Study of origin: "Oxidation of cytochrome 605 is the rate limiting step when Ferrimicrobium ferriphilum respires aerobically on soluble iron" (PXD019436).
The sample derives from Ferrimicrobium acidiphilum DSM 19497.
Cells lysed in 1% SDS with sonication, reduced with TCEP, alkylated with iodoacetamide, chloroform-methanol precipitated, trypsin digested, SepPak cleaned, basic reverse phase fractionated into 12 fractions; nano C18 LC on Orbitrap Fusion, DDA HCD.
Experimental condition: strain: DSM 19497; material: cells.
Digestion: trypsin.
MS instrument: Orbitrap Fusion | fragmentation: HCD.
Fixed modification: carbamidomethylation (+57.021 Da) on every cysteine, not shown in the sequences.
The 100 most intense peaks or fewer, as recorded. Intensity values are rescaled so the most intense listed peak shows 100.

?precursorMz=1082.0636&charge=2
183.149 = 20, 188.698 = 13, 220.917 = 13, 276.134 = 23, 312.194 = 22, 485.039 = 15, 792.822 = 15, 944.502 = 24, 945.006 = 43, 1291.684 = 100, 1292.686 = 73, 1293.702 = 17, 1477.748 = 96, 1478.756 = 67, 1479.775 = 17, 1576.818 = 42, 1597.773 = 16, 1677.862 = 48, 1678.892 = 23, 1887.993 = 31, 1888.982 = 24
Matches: {"FQPITVGEPSIEDTFEILK": "90%"}
PTMs: none
Molecular formula: C100H155N21O32
Monoisotopic mass: 2162.1147 Da
Matched intensity: 80%
Bonds covered: 5 of 18
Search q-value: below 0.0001
Source protein: ATP-dependent Clp protease ATP-binding subunit ClpC1 (clpC1, A0A0D8FUM5)
Protein's organism: Ferrimicrobium acidiphilum
Precursor neutral mass: 2162.113 Da
Residues the ladder does not order: F1-Q2, P3-I4, G7-E8, P9-K19
Ions assigned: b2 276.134, internal-PIT 312.194, y17(2+) 944.502, y17(2+) iso1 945.006, y11 1291.684, y11 iso1 1292.686, y13 1477.748, y13 iso1 1478.756, y14 1576.818, y15 1677.862, y17 1887.993, y17 iso1 1888.982